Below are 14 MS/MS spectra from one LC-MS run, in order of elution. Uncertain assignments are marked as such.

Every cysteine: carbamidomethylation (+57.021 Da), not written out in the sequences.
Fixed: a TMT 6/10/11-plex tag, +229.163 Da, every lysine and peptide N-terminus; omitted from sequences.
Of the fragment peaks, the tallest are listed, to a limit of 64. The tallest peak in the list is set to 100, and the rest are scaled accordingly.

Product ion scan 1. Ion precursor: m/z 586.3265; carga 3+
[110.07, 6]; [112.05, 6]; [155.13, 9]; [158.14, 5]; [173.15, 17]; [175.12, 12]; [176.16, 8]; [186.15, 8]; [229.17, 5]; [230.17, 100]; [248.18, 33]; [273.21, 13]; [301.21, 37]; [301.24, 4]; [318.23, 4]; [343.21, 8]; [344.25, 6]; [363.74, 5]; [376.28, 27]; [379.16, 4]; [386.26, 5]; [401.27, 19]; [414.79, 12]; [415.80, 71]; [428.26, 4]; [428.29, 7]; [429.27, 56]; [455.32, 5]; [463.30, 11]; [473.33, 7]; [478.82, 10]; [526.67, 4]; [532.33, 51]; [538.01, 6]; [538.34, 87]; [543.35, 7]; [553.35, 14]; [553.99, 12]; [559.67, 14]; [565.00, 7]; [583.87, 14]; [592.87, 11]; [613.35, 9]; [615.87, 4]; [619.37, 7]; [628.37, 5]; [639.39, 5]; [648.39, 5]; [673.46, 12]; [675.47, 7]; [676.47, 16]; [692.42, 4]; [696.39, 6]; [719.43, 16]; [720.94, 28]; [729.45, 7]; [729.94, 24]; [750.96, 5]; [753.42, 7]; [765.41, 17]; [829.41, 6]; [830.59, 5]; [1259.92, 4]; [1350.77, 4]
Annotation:
intact tag	230.17
a1	273.21
b1	301.21
y1	376.28
a2	401.27
y3++	415.80
b2	429.27
precursor-CH4SO+++	565.00
b4	613.35
y7-H3PO4++	615.87
b5-CH4SO	696.39
b6-H3PO4	829.41
y3	830.59
Likeliest peptide: AQPSM(+15.99)S(+79.97)PKK
How sure: firm
Bonds covered: 5 of 8 | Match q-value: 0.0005

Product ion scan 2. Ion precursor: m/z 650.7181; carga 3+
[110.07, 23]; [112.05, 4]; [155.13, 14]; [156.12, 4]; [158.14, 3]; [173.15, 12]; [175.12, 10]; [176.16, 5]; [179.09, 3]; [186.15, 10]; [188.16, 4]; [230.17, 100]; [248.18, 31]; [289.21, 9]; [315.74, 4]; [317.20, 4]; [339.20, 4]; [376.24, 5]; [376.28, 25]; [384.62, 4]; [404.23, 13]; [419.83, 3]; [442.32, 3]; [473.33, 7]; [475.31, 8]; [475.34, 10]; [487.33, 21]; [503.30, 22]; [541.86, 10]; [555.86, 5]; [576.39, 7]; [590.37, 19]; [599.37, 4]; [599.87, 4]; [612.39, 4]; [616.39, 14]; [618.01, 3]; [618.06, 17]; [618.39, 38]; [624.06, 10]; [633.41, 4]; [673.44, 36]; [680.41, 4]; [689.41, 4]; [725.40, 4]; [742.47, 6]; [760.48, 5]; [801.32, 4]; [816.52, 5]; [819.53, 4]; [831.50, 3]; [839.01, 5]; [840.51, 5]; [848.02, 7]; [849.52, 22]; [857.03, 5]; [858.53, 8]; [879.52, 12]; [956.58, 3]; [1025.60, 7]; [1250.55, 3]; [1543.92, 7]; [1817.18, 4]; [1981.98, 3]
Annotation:
immonium H	110.07
intact tag	230.17
a1	289.21
b1	317.20
a2	376.24
y1	376.28
b2	404.23
a3	475.31
y2	475.34
b5++	487.33
b3	503.30
b6++	555.86
y3	576.39
b7-H3PO4++	590.37
b4	616.39
precursor-H3PO4+++	618.06
y4	673.44
b9-H3PO4++	689.41
y5-H3PO4	742.47
y6-H3PO4	879.52
Likeliest peptide: SSVIKHS(+79.97)PTVK
How sure: firm
Bonds covered: 10 of 10 | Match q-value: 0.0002

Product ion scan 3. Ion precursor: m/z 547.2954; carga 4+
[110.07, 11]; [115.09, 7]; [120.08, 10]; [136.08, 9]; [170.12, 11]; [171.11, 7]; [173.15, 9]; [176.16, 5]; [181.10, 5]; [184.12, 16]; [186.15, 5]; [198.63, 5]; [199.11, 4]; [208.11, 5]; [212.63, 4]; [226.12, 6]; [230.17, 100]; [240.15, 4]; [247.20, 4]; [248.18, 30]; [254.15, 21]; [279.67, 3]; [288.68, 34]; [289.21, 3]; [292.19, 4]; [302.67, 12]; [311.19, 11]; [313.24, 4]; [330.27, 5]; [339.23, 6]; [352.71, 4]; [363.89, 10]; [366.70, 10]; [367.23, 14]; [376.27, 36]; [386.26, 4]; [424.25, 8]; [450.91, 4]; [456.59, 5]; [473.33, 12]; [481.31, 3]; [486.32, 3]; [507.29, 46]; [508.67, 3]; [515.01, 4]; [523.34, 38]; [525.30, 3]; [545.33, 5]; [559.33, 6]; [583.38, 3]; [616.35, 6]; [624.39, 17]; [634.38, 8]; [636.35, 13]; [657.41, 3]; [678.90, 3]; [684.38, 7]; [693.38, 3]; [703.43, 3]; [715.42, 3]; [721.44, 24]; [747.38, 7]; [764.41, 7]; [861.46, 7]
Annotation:
immonium H	110.07
immonium F	120.08
immonium Y	136.08
int(PT-CO)	171.11
int(PT-H2O)	181.10
b1++	184.12
int(PT)	199.11
b2++	212.63
int(PQ)	226.12
intact tag	230.17
b3-H3PO4++	254.15
b4-H3PO4++	302.67
a1	339.23
b5-H3PO4++	366.70
b1	367.23
y1	376.27
b2	424.25
int(QK)	486.32
b3-H3PO4	507.29
y2	523.34
b6-H3PO4++	545.33
int(PQK)	583.38
y3	624.39
int(KYD)	636.35
y7++	678.90
b8-H3PO4++	684.38
y4-H2O	703.43
y4	721.44
int(QKYD)	764.41
int(PQKYD)	861.46
Likeliest peptide: HGT(+79.97)PQKYDPTFK
How sure: firm
Bonds covered: 7 of 11 | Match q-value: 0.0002

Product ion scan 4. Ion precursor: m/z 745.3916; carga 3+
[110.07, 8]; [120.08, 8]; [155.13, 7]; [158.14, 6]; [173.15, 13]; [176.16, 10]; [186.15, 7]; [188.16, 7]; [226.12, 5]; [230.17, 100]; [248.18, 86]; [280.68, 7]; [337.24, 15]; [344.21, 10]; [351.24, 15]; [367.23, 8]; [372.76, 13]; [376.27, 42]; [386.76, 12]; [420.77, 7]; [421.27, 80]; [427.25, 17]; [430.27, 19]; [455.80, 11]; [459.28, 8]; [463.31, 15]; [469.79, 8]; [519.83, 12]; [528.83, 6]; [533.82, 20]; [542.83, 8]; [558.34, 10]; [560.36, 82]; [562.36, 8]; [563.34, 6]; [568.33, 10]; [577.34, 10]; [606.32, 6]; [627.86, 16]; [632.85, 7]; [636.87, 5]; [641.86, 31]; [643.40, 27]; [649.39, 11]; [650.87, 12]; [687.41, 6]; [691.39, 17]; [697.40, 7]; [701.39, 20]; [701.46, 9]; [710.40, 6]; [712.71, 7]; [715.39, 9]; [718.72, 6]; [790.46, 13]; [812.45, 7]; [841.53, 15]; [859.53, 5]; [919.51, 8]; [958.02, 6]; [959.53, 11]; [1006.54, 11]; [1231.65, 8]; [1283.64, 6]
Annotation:
immonium F	120.08
intact tag	230.17
y3++	280.68
b1	344.21
b2++	351.24
y1	376.27
b3++	386.76
b4-H3PO4++	421.27
y2	463.31
b5-H3PO4++	469.79
b6-H3PO4++	533.82
y3	560.36
b7-H3PO4++	577.34
b8-H3PO4++	641.86
y4-CH4SO	643.40
b2	701.46
b9-H3PO4++	715.39
y5-CH4SO	790.46
b4-H3PO4	841.53
y6-CH4SO	919.51
y7-CH4SO	1006.54
y9-CH4SO	1231.65
Likeliest peptide: NKAS(+79.97)PQSEFM(+15.99)PSK
How sure: good
Next best: NKASPQS(+79.97)EFM(+15.99)PSK (speculative)
Bonds covered: 6 of 12

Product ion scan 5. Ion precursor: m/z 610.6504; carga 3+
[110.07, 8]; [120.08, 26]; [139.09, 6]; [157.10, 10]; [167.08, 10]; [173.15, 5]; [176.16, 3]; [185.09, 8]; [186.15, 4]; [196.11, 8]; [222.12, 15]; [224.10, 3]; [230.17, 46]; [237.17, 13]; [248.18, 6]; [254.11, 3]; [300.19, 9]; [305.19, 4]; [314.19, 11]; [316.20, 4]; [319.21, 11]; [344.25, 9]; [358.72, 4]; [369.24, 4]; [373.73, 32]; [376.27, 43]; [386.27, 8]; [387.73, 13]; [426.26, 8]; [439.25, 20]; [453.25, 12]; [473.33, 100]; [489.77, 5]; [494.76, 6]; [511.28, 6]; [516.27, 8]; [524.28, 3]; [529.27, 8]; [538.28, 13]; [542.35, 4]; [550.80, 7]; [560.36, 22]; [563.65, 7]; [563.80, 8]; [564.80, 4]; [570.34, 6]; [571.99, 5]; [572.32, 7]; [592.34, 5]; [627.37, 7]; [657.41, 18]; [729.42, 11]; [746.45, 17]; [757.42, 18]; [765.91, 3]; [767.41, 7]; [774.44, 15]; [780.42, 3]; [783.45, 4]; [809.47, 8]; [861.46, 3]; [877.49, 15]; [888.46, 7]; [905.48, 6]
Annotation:
immonium F	120.08
int(PS-CO)	157.10
int(PS-H2O)	167.08
int(PS)	185.09
intact tag	230.17
y2++	237.17
b4-H2O++	305.19
b4++	314.19
y1	376.27
b1	386.27
b5++	387.73
b2-NH3	426.26
b6++	453.25
y2	473.33
b7-H3PO4++	494.76
b8-H3PO4++	538.28
y3-H2O	542.35
y3	560.36
b4	627.37
y4	657.41
a5	746.45
b5-NH3	757.42
b5	774.44
a6	877.49
b6-NH3	888.46
b6	905.48
Likeliest peptide: RGPSFMT(+79.97)SPSPK
How sure: fair
Next best: RGPSFMTS(+79.97)PSPK (speculative)

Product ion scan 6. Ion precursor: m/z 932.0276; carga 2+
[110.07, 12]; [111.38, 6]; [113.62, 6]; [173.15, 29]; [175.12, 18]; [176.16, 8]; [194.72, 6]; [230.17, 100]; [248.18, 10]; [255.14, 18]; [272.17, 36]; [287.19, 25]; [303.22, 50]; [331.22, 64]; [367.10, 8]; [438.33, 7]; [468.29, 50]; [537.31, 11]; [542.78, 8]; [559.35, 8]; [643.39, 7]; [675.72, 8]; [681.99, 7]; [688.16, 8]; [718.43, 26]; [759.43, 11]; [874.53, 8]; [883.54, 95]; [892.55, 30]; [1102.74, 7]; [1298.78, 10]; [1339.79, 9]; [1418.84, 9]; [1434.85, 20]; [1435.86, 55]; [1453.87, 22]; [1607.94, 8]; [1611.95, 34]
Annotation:
y1	175.12
intact tag	230.17
y2-NH3	255.14
y2	272.17
a1	303.22
b1	331.22
y4	468.29
y5-H3PO4	537.31
y12-H3PO4	1434.85
Likeliest peptide: TPVSGSLKS(+79.97)PVPR
How sure: good
Bonds covered: 4 of 12

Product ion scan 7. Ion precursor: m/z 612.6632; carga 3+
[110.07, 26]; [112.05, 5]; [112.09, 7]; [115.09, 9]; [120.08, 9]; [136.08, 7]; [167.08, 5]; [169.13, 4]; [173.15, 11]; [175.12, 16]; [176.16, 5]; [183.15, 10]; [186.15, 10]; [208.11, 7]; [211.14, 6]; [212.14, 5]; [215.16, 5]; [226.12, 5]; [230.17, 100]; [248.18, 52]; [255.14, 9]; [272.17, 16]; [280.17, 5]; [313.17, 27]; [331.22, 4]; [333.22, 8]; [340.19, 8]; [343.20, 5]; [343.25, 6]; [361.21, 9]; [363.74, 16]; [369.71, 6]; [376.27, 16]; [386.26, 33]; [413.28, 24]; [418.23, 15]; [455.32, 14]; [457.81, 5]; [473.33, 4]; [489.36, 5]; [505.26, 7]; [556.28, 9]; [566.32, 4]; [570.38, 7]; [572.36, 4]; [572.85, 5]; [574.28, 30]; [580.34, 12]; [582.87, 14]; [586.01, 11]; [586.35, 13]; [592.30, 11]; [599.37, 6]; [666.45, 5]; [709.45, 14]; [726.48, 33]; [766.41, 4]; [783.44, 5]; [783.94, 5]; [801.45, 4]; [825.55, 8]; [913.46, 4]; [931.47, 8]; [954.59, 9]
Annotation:
immonium R-NH3	112.09
y1	175.12
intact tag	230.17
y2-NH3	255.14
y2	272.17
a1	333.22
int(PLE)	340.19
b1	361.21
y4++	363.74
y5++	413.28
b2	418.23
b3	505.26
b4-H3PO4	574.28
y8++	582.87
y4-NH3	709.45
y4	726.48
y5	825.55
b7-H3PO4	913.46
y6	954.59
Likeliest peptide: MGSS(+79.97)PLEVPKPR
How sure: good
Bonds covered: 9 of 11 | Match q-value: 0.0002

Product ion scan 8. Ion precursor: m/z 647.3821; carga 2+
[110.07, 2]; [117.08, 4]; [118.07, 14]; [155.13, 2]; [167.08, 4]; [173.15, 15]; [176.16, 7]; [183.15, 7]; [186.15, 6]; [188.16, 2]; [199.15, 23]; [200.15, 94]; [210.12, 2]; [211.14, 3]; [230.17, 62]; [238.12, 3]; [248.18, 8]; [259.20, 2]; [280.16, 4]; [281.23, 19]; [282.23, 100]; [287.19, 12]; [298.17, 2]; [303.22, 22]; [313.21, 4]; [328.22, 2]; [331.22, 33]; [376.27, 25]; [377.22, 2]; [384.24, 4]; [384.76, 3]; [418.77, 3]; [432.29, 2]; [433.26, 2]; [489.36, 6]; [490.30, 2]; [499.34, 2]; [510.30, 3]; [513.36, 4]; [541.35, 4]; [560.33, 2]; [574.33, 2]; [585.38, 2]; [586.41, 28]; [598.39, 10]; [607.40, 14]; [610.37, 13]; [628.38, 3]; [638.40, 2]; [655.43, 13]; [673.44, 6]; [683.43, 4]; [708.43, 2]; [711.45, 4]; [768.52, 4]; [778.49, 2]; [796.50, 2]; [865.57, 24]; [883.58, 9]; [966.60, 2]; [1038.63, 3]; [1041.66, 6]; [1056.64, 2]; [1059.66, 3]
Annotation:
intact tag	230.17
a1	303.22
y4-H3PO4++	328.22
b1	331.22
y1	376.27
y5-H3PO4++	384.76
y2	489.36
a3	513.36
b3	541.35
y3	586.41
precursor-H3PO4++	598.39
b4-H3PO4	610.37
y4-H3PO4	655.43
y5-H3PO4	768.52
y6-H3PO4	865.57
Likeliest peptide: TPIS(+79.97)PLK
How sure: firm
Bonds covered: 5 of 6

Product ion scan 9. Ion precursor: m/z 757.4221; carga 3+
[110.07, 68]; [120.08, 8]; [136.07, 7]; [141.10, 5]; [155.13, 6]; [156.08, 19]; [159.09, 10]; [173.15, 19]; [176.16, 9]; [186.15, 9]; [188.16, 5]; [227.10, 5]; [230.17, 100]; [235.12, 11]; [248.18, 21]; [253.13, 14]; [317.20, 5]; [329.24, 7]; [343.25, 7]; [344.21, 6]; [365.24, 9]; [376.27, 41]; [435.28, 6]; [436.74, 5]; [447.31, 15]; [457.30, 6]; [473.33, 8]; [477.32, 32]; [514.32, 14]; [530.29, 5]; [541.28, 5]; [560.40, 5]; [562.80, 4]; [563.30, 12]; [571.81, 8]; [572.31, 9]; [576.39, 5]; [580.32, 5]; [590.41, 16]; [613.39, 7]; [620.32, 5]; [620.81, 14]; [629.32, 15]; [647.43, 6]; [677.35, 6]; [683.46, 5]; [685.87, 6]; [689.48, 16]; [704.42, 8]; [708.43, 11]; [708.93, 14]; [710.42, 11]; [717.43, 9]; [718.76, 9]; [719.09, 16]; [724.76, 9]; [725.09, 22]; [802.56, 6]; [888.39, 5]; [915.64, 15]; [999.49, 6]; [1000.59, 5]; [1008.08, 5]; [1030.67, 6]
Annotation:
intact tag	230.17
b1	317.20
y1	376.27
y2	477.32
b8-H3PO4++	571.81
b8-H3PO4++ 13C	572.31
y3	590.41
b9-H3PO4++	629.32
b10-H3PO4++	685.87
y4	689.48
precursor-H3PO4+++	724.76
precursor-H3PO4+++ 13C	725.09
y5	802.56
y6	915.64
y7	1030.67
Likeliest peptide: STS(+79.97)RDRLDDIIVLTK
How sure: tentative
Next best: ST(+79.97)SRDRLDDIIVLTK (tentative); S(+79.97)TSRDRLDDIIVLTK (speculative)

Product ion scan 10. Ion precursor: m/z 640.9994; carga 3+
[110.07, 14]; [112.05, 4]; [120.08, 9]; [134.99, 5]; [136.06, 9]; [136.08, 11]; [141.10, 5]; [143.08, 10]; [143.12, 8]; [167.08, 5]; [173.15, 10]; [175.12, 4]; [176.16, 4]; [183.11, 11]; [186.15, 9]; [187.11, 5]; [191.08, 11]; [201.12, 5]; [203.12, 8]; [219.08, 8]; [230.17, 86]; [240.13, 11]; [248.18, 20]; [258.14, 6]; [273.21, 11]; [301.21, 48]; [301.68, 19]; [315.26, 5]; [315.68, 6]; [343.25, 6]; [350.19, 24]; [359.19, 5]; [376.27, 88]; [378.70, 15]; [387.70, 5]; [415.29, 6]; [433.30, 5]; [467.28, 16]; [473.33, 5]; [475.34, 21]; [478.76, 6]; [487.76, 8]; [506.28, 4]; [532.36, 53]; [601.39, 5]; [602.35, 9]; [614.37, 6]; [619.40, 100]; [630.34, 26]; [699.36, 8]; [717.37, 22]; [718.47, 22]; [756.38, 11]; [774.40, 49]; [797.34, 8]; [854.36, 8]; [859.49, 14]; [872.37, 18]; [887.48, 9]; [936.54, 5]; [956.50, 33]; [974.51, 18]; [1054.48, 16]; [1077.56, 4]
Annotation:
immonium Y	136.08
int(LS-H2O)	183.11
int(VS)	187.11
int(SM-CO)	191.08
int(LS)	201.12
int(SM)	219.08
intact tag	230.17
int(SGL-H2O)	240.13
int(SGL)	258.14
a1	273.21
b1	301.21
y1	376.27
b3-H3PO4	467.28
y2	475.34
y3	532.36
y4-H2O	601.39
y4	619.40
b4-H3PO4	630.34
b5-H3PO4	717.37
y5	718.47
b6-H3PO4	774.40
b5-H2O	797.34
b6-H2O	854.36
b6	872.37
b7-H3PO4	887.48
y7	936.54
b8-H3PO4	974.51
b8-H2O	1054.48
Likeliest peptide: APS(+79.97)YSGLSMVSGVK
How sure: firm
Bonds covered: 8 of 13 | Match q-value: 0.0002

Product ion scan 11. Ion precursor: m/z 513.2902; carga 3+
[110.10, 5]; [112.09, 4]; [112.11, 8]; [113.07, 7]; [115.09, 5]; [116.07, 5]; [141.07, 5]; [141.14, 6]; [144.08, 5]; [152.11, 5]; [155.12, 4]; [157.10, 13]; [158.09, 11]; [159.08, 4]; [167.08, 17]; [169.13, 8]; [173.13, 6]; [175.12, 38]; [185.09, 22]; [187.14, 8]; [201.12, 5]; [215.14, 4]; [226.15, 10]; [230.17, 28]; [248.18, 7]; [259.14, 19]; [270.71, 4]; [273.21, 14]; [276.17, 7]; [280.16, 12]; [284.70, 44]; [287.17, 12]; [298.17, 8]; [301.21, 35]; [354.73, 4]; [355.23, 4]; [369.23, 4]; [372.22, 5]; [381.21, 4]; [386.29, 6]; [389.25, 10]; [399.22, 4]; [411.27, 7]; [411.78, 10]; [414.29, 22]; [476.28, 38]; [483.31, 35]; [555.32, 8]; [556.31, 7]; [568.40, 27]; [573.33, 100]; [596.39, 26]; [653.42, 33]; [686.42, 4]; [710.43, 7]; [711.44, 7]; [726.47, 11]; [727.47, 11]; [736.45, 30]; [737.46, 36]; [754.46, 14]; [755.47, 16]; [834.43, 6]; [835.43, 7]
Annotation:
immonium R-NH3	112.09
int(GT-H2O)	141.07
int(PS-CO)	157.10
y1-NH3	158.09
int(GT)	159.08
int(PS-H2O)	167.08
int(SL-CO)	173.13
y1	175.12
int(PS)	185.09
int(TI-CO)	187.14
int(SL)	201.12
int(TI)	215.14
intact tag	230.17
y2-NH3	259.14
a1	273.21
y2	276.17
int(IPS-H2O)	280.16
y5++	287.17
int(IPS)	298.17
b1	301.21
y3-NH3	372.22
a2	386.29
y3	389.25
int(TIPS)	399.22
b2	414.29
y4	476.28
b3-H3PO4	483.31
y5-H2O	555.32
y5-NH3	556.31
y5	573.33
b4-H3PO4	596.39
b5-H3PO4	653.42
y6	686.42
b6-H3PO4	754.46
b6-H2O	834.43
Likeliest peptide: ALS(+79.97)LGTIPSLTR
How sure: firm
Bonds covered: 8 of 11 | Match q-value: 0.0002

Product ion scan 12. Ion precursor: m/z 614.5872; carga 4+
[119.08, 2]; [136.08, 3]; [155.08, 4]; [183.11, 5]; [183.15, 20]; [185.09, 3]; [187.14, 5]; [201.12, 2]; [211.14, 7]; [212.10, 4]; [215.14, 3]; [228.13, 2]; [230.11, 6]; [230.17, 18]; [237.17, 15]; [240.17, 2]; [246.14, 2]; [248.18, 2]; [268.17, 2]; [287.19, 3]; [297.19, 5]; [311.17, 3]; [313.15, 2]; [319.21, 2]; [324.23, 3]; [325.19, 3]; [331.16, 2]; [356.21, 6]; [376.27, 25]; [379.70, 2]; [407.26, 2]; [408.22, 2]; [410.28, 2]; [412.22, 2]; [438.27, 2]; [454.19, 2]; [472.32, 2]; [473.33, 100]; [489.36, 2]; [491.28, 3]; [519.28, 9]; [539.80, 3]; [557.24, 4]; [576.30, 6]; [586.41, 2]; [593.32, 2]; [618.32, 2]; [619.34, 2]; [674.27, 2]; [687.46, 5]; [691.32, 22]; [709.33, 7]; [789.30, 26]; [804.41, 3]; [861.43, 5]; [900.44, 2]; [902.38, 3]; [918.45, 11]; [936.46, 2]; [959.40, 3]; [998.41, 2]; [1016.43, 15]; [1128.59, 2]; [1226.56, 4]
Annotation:
immonium Y	136.08
int(GP)	155.08
int(VT-H2O)	183.11
int(PI-CO)	183.15
int(IT-CO)	187.14
int(VT)	201.12
int(PI)	211.14
int(GGP)	212.10
int(IT)	215.14
int(QV)	228.13
int(TQ)	230.11
intact tag	230.17
y2++	237.17
int(GPI)	268.17
b1	287.19
int(TTQ-H2O)	313.15
int(PII)	324.23
int(LGGP)	325.19
int(TTQ)	331.16
b2-H3PO4	356.21
y1	376.27
b2	454.19
y2	473.33
b3-H3PO4	519.28
b4-H3PO4	576.30
y3	586.41
b4	674.27
y4	687.46
b5-H3PO4	691.32
b5	789.30
b6-H3PO4	804.41
b7-H3PO4	861.43
b6	902.38
b8-H3PO4	918.45
b7	959.40
b8-H2O	998.41
b8	1016.43
b10-H3PO4	1128.59
b10	1226.56
Likeliest peptide: GS(+79.97)YGDLGGPIITTQVTIPK
How sure: firm
Bonds covered: 12 of 18 | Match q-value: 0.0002

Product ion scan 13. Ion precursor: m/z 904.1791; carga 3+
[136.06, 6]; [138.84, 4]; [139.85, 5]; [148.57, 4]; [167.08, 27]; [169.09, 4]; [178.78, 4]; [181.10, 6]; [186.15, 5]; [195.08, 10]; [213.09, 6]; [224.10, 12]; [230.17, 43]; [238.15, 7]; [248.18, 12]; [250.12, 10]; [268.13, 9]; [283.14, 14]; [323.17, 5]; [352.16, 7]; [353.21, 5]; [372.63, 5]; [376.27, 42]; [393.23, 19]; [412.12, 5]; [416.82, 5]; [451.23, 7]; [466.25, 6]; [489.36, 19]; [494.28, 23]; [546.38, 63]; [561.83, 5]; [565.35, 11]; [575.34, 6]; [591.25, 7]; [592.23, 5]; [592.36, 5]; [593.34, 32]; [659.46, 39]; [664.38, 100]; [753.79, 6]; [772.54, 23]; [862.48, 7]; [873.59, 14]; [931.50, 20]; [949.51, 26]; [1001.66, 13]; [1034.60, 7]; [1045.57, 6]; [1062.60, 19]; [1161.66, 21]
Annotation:
int(AP)	169.09
intact tag	230.17
int(PGQ)	283.14
y1	376.27
b1	393.23
y2	489.36
b2	494.28
y3	546.38
y8++	565.35
b3-H2O	575.34
b3	593.34
y4	659.46
b4	664.38
y5	772.54
b6	862.48
y6	873.59
b7-H2O	931.50
b7	949.51
y7	1001.66
a8	1034.60
b8	1062.60
b9	1161.66
Likeliest peptide: YTVAPTSLVVS(+79.97)PGQQTLLGLK
How sure: firm
Bonds covered: 16 of 20 | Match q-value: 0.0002

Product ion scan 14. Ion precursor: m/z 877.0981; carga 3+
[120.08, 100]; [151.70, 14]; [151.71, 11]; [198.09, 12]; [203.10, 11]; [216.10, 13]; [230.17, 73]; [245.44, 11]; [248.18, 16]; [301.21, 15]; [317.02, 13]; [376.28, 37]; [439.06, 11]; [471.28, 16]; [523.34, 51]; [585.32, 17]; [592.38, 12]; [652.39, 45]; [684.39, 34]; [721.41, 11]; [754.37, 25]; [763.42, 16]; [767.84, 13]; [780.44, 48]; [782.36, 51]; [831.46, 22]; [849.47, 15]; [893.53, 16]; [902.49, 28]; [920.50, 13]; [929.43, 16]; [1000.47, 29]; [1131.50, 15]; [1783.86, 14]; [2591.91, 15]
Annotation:
immonium F	120.08
int(QS-H2O)	198.09
int(QS)	216.10
intact tag	230.17
b1	301.21
y1	376.28
b3-H3PO4	471.28
y2	523.34
b4-H3PO4	585.32
y3	652.39
b5-H3PO4	684.39
a5	754.37
y4-NH3	763.42
y4	780.44
b5	782.36
b6-H3PO4	831.46
y5	893.53
b7-H3PO4	902.49
b6	929.43
b7	1000.47
b8	1131.50
Likeliest peptide: ATS(+79.97)NVFAMFDQSQIQEFK
How sure: fair
Next best: AT(+79.97)SNVFAMFDQSQIQEFK (speculative)

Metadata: Species: Homo sapiens. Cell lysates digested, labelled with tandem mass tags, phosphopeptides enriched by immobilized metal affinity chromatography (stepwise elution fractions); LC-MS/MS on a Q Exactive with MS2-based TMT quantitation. Protein cleavage by trypsin. The peptides were measured on Q Exactive.